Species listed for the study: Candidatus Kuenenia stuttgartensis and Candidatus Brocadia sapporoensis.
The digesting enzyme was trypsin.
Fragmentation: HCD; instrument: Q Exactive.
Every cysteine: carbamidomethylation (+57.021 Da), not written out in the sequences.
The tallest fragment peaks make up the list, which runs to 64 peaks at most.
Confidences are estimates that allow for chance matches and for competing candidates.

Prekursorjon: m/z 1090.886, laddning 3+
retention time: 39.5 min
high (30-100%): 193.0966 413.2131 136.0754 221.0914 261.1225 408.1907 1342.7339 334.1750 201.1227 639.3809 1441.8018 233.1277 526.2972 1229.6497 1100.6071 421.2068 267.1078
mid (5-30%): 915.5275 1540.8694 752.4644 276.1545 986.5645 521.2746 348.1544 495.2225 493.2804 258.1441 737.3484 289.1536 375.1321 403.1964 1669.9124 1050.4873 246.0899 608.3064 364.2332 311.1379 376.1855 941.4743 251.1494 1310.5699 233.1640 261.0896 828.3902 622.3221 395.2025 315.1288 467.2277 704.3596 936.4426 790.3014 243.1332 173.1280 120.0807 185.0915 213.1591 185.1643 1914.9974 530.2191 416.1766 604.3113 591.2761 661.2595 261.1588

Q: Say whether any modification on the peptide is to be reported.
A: None to report.

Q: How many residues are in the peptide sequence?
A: 28 residues.

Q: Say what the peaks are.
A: 276.1545 [y2 +EK], 413.2131 [y3 +H], 526.2972 [y4 +I], 639.3809 [y5 +L], 752.4644 [y6 +I], 915.5275 [y7 +Y], 986.5645 [y8 +A], 1100.6071 [y9 +N], 1229.6497 [y10 +E], 1342.7339 [y11 +L], 1441.8018 [y12 +V], 1540.8694 [y13 +V], 1669.9124 [y14 +E], 1914.9974 [y16 +NM], 221.0914 [b2 +GY], 334.1750 [b3 +L], 421.2068 [b4 +S], 828.3902 [b7 +PYF], 941.4743 [b8 +I], 258.1441 [y2-18], 395.2025 [y3-18], 403.1964 [b4-18], 193.0966 [a2], 173.1280 [int(LS-28)], 185.0915 [int(SP)], 185.1643 [int(VL-28)], 201.1227 [int(LS)], 213.1591 [int(VL)], 233.1277 [int(PY-28)], 233.1640 [int(FI-28)], 243.1332 [int(LE)], 246.0899 [int(NM)], 251.1494 [int(IH)], 261.0896 [int(ME)], 261.1225 [int(PY)], 261.1588 [int(FI)], 267.1078 [int(HE)], 311.1379 [int(YF)], 315.1288 [int(DAQ)], 348.1544 [int(SPY)], 364.2332 [int(LIH)], 375.1321 [int(NME)], 408.1907 [int(PYF)], 416.1766 [int(TDAQ)], 495.2225 [int(SPYF)], 521.2746 [int(PYFI)], 622.3221 [int(PYFIT)], 737.3484 [int(PYFITD)], 120.0807 [immonium F], 136.0754 [immonium Y]

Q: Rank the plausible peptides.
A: GYLSPYFITDAQNMEVVLENAYILIHEK, probability 0.99

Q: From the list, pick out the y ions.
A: y2, y3, y4, y5, y6, y7, y8, y9, y10, y11, y12, y13, y14 and y16.

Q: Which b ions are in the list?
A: b2, b3, b4, b7 and b8.

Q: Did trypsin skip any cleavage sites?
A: No site was missed.